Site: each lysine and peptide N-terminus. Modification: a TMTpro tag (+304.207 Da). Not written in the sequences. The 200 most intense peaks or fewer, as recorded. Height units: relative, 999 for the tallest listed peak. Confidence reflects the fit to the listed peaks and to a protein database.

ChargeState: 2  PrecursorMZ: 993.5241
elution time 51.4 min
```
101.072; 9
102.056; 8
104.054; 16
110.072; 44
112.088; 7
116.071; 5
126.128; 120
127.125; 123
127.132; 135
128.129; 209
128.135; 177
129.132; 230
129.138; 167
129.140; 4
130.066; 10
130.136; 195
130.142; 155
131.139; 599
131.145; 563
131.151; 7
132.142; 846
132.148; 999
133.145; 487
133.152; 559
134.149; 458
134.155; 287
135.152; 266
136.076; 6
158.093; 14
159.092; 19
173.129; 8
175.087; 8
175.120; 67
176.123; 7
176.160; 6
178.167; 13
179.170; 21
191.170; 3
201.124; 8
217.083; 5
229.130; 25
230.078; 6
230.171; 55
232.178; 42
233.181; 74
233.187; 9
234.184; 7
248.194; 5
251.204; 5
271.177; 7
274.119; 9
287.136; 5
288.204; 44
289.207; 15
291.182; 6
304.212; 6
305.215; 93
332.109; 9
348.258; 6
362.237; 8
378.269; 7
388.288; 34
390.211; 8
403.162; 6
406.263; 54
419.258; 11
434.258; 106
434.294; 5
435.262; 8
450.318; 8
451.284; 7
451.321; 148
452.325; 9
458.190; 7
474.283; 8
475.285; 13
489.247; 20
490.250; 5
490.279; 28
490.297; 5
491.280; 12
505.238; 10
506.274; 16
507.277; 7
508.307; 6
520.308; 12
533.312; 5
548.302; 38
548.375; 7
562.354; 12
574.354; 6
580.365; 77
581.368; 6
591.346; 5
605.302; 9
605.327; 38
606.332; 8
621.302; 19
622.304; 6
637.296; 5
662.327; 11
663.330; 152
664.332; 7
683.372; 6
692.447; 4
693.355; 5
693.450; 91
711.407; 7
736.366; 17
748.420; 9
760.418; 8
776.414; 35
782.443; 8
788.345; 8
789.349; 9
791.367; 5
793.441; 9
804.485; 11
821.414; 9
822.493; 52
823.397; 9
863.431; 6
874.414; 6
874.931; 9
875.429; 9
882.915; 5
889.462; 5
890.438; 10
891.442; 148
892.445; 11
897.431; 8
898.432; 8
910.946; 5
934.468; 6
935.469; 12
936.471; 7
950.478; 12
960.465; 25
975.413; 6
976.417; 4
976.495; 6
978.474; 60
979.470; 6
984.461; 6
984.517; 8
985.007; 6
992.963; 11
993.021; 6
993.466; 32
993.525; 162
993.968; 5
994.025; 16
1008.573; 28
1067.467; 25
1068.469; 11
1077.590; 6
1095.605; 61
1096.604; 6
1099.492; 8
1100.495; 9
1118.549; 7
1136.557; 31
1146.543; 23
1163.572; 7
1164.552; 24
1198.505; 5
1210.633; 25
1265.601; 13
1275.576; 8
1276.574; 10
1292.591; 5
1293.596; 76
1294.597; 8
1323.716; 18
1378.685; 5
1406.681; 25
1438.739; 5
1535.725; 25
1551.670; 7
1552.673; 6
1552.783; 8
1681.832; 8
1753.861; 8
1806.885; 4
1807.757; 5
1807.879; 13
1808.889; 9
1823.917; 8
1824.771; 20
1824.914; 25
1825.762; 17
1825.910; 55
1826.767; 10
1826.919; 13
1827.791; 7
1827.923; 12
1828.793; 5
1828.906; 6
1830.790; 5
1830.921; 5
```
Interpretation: ENDLDSWELEK
Conf.: 99%
Mods: only the fixed ones
Chemical formula: C75[13C]14H138N16[15N]4O30
Precursor mass error: +4.9 ppm
Share of listed intensity explained: 85%
Backbone bonds with an ion: 10 of 10
Precursor neutral mass: 1985.034 Da
Peak labels: 451.321 y1+, 580.365 y2+, 693.450 y3+, 822.493 y4+, 1008.573 y5+, 1095.605 y6+, 1210.633 y7+, 1323.716 y8+, 1438.739 y9+, 1552.783 y10+, 434.258 b1+, 548.302 b2+, 663.330 b3+, 776.414 b4+, 891.442 b5+, 978.474 b6+, 1164.552 b7+, 1293.596 b8+, 1406.681 b9+, 1535.725 b10+, 434.294 y1-NH3+, 562.354 y2-H2O+, 804.485 y4-H2O+, 1077.590 y6-H2O+, 874.414 b5-NH3+, 960.465 b6-H2O+, 1146.543 b7-H2O+, 1275.576 b8-H2O+, 1276.574 b8-NH3+, 406.263 a1+, 520.308 a2+, 748.420 a4+, 950.478 a6+, 1136.557 a7+, 1265.601 a8+, 1378.685 a9+, 984.517 parent-H2O++, 993.525 parent++, 230.078 internal ND, 274.119 internal SW, 403.162 internal SWE, 458.190 internal NDLD, 102.056 imm. E, 159.092 imm. W, 305.215 intact tag, 126.128 reporter ion, 127.125 reporter ion, 127.132 reporter ion, 128.129 reporter ion, 128.135 reporter ion, 129.132 reporter ion, 129.138 reporter ion, 129.140 reporter ion, 130.136 reporter ion, 130.142 reporter ion, 131.139 reporter ion, 131.145 reporter ion, 131.151 reporter ion, 132.142 reporter ion, 132.148 reporter ion, 133.145 reporter ion, 133.152 reporter ion, 134.149 reporter ion, 134.155 reporter ion, 135.152 reporter ion, 435.262 b1+ isotope, 452.325 y1+ isotope, 581.368 y2+ isotope, 664.332 b3+ isotope, 892.445 b5+ isotope, 979.470 b6+ isotope, 994.025 parent++ isotope, 1096.604 y6+ isotope, 1294.597 b8+ isotope

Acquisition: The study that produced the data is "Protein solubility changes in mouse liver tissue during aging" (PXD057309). Sampled organism(s): Mus musculus. Sample conditions: run type: fraction series; material: liver; fraction: 22. Protein digestion was performed with trypsin. The peptide ions were fragmented by HCD; the mass spectrometer was Orbitrap Exploris 480.